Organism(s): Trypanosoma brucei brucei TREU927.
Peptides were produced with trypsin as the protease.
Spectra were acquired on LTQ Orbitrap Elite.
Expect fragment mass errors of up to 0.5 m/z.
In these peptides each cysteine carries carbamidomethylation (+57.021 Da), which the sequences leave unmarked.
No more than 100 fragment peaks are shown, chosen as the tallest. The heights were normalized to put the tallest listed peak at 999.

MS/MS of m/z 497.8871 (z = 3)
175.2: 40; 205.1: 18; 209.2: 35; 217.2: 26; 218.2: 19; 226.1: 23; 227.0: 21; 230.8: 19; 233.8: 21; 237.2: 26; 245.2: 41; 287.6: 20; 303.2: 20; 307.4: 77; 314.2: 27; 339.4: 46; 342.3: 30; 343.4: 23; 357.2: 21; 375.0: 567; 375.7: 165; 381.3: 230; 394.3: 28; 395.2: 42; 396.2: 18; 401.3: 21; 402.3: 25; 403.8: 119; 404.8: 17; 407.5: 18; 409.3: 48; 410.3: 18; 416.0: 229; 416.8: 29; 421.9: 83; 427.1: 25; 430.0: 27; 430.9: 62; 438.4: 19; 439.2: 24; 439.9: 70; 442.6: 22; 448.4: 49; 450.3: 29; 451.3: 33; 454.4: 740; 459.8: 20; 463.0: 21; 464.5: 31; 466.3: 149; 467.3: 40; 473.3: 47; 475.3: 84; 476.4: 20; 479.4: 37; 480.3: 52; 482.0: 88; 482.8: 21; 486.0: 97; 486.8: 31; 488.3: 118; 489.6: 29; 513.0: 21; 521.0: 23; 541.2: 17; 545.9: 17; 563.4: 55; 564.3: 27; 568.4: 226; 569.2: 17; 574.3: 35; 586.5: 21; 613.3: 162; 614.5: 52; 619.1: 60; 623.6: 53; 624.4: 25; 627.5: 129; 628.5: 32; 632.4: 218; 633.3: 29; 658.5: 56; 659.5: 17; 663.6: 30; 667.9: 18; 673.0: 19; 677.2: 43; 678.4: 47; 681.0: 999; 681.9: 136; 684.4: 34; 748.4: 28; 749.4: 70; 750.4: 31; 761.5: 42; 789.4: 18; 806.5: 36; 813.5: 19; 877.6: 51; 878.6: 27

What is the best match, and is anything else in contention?
MPQWAECEERR
ID confidence: almost certain

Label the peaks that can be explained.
{"y1": 175.2, "y5": 749.4, "y5++": 375.0, "y7++": 475.3, "y8++": 568.4, "y9++": 632.4, "y9+++": 421.9, "y10++": 681.0, "y10+++": 454.4, "b3": 357.2, "y7-H2O++": 466.3, "y5 isotope": 750.4}

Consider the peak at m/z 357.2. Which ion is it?
That peak, m/z 357.2, is b3: the first 3 residues (MPQ), charge 1+.